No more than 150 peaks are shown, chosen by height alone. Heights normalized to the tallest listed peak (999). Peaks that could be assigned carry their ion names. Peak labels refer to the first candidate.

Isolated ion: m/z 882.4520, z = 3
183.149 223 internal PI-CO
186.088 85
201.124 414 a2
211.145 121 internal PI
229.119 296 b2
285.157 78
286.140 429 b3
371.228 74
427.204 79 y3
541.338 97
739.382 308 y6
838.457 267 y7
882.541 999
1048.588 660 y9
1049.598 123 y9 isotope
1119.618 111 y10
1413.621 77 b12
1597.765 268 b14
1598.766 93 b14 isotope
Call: DLGLWNDEQRDALAPIVQAIHDR 90%
Modified residues: none | Elemental formula: C115H181N35O37

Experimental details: The material is from Microbacterium sp. The study examines the proteome of Microbacterium sp. HG3 exposed to 10 µM uranyl nitrate compared with unexposed control cultures. Samples were taken 30 min, 4 h and 24 h after exposure, and spectra were searched against a protein database derived from the strain's complete genome. Sample details: strain: HG3. Proteins were digested with trypsin. Spectra from Q Exactive HF.